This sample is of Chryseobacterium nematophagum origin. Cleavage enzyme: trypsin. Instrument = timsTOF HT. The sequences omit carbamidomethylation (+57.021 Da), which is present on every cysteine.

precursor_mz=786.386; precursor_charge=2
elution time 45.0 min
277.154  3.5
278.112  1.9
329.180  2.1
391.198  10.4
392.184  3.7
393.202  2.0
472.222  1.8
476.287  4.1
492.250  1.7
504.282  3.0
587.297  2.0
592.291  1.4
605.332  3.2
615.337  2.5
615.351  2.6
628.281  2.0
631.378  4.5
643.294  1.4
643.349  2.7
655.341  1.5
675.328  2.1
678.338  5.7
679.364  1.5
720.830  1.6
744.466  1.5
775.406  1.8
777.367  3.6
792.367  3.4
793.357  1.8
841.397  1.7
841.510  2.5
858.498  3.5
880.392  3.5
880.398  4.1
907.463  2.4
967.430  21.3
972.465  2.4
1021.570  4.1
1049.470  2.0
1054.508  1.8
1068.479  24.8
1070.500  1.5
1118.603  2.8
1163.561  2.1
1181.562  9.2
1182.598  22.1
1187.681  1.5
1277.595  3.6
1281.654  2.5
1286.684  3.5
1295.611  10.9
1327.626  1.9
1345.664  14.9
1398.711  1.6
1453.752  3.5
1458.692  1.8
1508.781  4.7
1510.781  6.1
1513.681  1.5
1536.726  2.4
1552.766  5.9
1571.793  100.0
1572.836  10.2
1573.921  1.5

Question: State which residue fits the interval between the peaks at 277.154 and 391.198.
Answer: The gap equals 114.044 and corresponds to asparagine (N), which has a residue mass of 114.043.

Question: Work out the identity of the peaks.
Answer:
- 678.338: y(5)
- 880.398: y(7)
- 967.430: y(8)
- 1068.479: y(9)
- 1181.562: y(10)
- 1295.611: y(11)
- 277.154: b(2)
- 391.198: b(3)
- 504.282: b(4)
- 605.332: b(5)
- 1163.561: y(10)-H2O
- 1277.595: y(11)-H2O
- 720.830: y(12)-H2O 2+
- 675.328: b(6)-NH3
- 476.287: a(4)
- 329.180: NLT internal

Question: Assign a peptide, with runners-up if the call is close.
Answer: IYNLTSSDWVMSR
ID confidence: 0.99
Other possibilities: -

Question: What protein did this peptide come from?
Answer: Carbonic anhydrase (D1631_01990, A0A3M7LFR2), residues 207 to 219.

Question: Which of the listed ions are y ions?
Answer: y5, y7, y8, y9, y10 and y11.